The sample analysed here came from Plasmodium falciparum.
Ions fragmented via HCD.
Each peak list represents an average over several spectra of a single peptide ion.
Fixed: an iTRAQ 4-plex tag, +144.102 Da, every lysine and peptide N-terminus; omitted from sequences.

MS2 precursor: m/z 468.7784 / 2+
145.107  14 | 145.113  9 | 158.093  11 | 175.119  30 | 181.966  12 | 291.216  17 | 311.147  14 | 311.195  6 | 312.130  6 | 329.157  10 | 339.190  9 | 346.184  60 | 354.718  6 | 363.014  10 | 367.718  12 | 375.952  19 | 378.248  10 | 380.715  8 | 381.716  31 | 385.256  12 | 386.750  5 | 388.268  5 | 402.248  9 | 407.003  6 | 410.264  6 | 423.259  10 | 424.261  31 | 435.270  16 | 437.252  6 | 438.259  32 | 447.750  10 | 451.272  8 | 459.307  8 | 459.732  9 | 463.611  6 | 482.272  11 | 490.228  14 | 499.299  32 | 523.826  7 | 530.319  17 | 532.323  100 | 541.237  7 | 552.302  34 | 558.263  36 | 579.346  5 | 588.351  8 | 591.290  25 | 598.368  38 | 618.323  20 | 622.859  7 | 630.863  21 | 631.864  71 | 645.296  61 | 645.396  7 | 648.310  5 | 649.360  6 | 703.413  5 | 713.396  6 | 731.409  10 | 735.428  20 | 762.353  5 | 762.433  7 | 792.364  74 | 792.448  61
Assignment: GHVNPLR
ID confidence: confident, 99%
Modified residues: only the fixed ones
Matched intensity: 25%
Fragment ions:
145.107  14 [tag ion] | 145.113  9 [unknown] | 158.093  11 [y(1)-NH3] | 175.119  30 [y(1)] | 181.966  12 [unknown] | 291.216  17 [unknown] | 311.147  14 [unknown] | 311.195  6 [a(2)] | 312.130  6 [unknown] | 329.157  10 [unknown] | 339.190  9 [b(2)] | 346.184  60 [unknown] | 354.718  6 [unknown] | 363.014  10 [unknown] | 367.718  12 [unknown] | 375.952  19 [unknown] | 378.248  10 [unknown] | 380.715  8 [unknown] | 381.716  31 [unknown] | 385.256  12 [y(3)] | 386.750  5 [unknown] | 388.268  5 [unknown] | 402.248  9 [unknown] | 407.003  6 [unknown] | 410.264  6 [a(3)] | 423.259  10 [unknown] | 424.261  31 [internal-VNPL] | 435.270  16 [unknown] | 437.252  6 [unknown] | 438.259  32 [b(3)] | 447.750  10 [unknown] | 451.272  8 [unknown] | 459.307  8 [unknown] | 459.732  9 [unknown] | 463.611  6 [unknown] | 482.272  11 [y(4)-NH3] | 490.228  14 [unknown] | 499.299  32 [y(4)] | 523.826  7 [unknown] | 530.319  17 [unknown] | 532.323  100 [unknown] | 541.237  7 [unknown] | 552.302  34 [b(4)] | 558.263  36 [unknown] | 579.346  5 [unknown] | 588.351  8 [unknown] | 591.290  25 [unknown] | 598.368  38 [y(5)] | 618.323  20 [unknown] | 622.859  7 [unknown] | 630.863  21 [unknown] | 631.864  71 [unknown] | 645.296  61 [unknown] | 645.396  7 [unknown] | 648.310  5 [unknown] | 649.360  6 [b(5)] | 703.413  5 [unknown] | 713.396  6 [unknown] | 731.409  10 [unknown] | 735.428  20 [y(6)] | 762.353  5 [unknown] | 762.433  7 [b(6)] | 792.364  74 [unknown] | 792.448  61 [unknown]